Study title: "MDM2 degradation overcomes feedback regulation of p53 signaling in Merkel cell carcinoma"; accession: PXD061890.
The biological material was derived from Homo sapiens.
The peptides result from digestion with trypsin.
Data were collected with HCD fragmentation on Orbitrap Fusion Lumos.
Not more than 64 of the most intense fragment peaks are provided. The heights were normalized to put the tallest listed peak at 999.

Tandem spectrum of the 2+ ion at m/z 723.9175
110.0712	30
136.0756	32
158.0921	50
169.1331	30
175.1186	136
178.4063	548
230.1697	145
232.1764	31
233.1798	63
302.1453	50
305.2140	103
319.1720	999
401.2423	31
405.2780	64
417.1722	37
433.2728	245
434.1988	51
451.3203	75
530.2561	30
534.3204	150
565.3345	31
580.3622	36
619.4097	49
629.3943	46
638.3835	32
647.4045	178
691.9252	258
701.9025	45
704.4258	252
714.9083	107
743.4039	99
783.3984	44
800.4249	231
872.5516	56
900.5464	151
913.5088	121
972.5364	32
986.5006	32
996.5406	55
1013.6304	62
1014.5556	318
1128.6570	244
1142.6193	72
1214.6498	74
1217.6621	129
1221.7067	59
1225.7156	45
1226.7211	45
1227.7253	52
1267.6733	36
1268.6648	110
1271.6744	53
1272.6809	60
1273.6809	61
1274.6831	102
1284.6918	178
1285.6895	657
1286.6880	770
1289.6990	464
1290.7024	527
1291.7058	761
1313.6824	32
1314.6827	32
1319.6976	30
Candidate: [TMTpro]-QTLGPVLDSGR (firm)
Modifications: a TMTpro tag on the N-terminus; Chemical formula: C56[13C]7H108N16[15N]2O20; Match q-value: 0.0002; Organism: Homo sapiens; Order not shown by the fragments: P5-V6, S9-G10
Fragment assignments: 158.09 y1-NH3, 175.12 y1, 302.15 y3-NH3, 305.21 tag ion, 319.17 y3, 405.28 a1, 417.17 y4-NH3, 433.27 b1, 434.20 y4, 530.26 y5-NH3, 534.32 b2, 619.41 a3, 629.39 b3-H2O, 647.40 b3, 704.43 b4, 714.91 prec-H2O²⁺, 743.40 y7, 783.40 y8-NH3, 800.42 y8, 872.55 a6, 900.55 b6, 913.51 y9, 996.54 y10-H2O, 1013.63 b7, 1014.56 y10, 1128.66 b8